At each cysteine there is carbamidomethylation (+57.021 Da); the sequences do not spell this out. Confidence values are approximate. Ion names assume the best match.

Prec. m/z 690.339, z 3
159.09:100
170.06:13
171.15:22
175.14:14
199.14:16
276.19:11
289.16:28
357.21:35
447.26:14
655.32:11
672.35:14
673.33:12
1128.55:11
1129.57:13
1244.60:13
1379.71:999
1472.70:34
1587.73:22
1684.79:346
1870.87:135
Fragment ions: y2 +NR = 289.16, y9 = 1129.57, y10 +D = 1244.60, y12 +LD = 1472.70, y13 +D = 1587.73, y14 +P = 1684.79, y15 +W = 1870.87, b2 +VV = 199.14, a2 = 171.15, imm W = 159.09
Best candidate: VVWPDLDDAQRQELDNR
Confidence: 0.90
Other candidates: none close
Mods: none
Elemental formula: C88H137N27O31
Monoisotopic mass: 2067.9974 Da
Matched intensity: 39%
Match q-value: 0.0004
Protein match: Peptidase B (pepB, P37095)
Location: 87-103
Measured neutral mass: 2067.995 Da

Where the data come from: The sample was sourced from Escherichia coli. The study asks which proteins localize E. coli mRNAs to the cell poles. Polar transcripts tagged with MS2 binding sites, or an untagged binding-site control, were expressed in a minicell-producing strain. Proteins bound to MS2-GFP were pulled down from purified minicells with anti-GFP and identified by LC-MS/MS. The sample: strain: chi1488 (minicell-producing); material: minicells (cell poles); extract: anti-GFP pull-down of MS2-GFP-bound RNA, on-bead tryptic digest. Digestion: trypsin. The experiment used Q Exactive Plus as its mass spectrometer. Fragment m/z values are singly charged equivalents where a charge could be assigned, and as recorded otherwise.